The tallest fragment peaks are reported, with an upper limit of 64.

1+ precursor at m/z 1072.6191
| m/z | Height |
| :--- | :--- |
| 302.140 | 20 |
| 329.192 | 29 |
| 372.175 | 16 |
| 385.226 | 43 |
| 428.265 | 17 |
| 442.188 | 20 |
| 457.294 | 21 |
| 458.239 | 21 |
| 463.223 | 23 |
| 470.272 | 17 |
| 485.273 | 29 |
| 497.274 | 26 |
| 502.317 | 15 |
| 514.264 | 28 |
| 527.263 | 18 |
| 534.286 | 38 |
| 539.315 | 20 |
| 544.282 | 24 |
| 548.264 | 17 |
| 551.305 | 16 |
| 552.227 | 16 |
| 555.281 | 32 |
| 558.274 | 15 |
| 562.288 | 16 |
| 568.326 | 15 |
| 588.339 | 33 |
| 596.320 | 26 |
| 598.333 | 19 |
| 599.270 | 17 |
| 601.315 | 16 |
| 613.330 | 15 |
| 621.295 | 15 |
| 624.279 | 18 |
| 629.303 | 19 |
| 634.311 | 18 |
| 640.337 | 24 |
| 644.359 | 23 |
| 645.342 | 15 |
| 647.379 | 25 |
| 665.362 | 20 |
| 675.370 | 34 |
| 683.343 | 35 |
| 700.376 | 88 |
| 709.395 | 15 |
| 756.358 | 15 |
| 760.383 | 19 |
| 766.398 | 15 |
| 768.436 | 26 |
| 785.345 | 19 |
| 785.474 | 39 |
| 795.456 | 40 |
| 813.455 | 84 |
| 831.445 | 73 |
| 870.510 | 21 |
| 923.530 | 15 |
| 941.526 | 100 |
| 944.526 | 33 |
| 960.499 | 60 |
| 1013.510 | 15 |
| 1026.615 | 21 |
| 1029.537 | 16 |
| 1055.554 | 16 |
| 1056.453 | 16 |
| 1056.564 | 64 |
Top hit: KLWGQSIQL
Match probability: 0.99
Runners-up: n/a
Mods: none; Precursor mass error: +3.9 ppm; Share of listed intensity explained: 39%; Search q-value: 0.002; Source protein: Transcriptional protein SWT1 (SWT1, Q5T5J6); Taxon: Homo sapiens
Explained peaks:
b8: 941.526
b6: 700.376
b7: 813.455
y7: 831.445
b7-H2O: 795.456
a7: 785.474
b6-NH3: 683.343
y8: 944.526
y5: 588.339
b4: 485.273
b5-NH3: 596.320
a4: 457.294
b3: 428.265
parent-NH3: 1055.554
b8-H2O: 923.530
b5: 613.330
y6: 645.342

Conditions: Sample from Homo sapiens. Experimental condition: material: pancreatic islets; clinical group: non-diabetic donor; treatment: none (untreated); extract: HLA class I-bound peptides (W6/32 immunoprecipitation). The peptides went into the measurement without being digested by a protease. The measurements were made on timsTOF SCP.